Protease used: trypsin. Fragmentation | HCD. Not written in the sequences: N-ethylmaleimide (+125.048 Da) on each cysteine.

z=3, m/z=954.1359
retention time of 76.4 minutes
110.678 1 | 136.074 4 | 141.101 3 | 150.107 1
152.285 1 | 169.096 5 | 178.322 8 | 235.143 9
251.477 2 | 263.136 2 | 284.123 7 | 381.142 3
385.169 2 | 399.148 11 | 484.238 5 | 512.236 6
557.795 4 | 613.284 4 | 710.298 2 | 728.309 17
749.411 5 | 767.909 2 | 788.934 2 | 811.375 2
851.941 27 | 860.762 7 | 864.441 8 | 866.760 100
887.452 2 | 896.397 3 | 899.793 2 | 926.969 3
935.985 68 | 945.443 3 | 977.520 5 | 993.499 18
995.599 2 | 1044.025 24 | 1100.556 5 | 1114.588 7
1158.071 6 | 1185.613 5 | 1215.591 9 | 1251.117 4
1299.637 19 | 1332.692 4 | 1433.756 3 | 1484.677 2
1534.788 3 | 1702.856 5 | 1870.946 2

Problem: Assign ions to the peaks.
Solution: imm Y 136.074, internal-PA-28 141.101, internal-PA 169.096, a2 235.143, b2 263.136, internal-PAD 284.123, internal-TDPA 385.169, internal-PADD 399.148, internal-PADDL 512.236, y10^2 557.795, internal-PADDLT 613.284, y7 749.411, y14^2 767.909, y16^2 851.941, y8 864.441, y25^3 866.760, y17^2 887.452, y18-18^2 926.969, y18^2 935.985, y9 977.520, y19^2 993.499, y20^2 1044.025, y21^2 1100.556, y10 1114.588, y22^2 1158.071, y11 1185.613, y23^2 1215.591, y24^2 1251.117, y25^2 1299.637, y12 1332.692, y13 1433.756, y14 1534.788, y16 1702.856, y18 1870.946

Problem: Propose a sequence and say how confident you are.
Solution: YVPADDLTDPAPATTFAHLDATTTLSR
Probability correct: 0.99